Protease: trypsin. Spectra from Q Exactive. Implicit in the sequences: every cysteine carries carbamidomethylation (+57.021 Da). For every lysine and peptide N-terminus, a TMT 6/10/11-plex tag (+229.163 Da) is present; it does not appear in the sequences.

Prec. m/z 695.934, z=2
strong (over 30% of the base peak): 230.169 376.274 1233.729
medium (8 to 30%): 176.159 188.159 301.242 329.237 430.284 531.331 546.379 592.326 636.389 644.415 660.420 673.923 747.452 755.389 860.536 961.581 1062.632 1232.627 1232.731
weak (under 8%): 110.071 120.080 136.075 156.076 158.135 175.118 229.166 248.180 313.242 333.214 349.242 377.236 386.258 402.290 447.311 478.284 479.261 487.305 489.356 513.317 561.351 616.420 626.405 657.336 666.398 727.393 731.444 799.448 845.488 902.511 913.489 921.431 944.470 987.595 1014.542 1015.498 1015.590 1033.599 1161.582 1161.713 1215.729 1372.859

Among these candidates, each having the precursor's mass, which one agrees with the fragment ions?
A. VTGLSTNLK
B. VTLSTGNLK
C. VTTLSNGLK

C fits best.

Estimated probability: 99%
Fragment annotation:
- cleaved tag, 230.17
- y1, 376.27
- b1, 329.24
- y8, 1062.63
- y5, 747.45
- a1, 301.24
- b3, 531.33
- b4, 644.42
- y3, 546.38
- y7, 961.58
- b2, 430.28
- y6, 860.54
- y4, 660.42
- b7, 902.51
- b5, 731.44
- b8, 1015.59
- b6, 845.49
- a4, 616.42
- y2, 489.36
- b3-H2O, 513.32
- a8, 987.60
- b4-H2O, 626.41
- a2, 402.29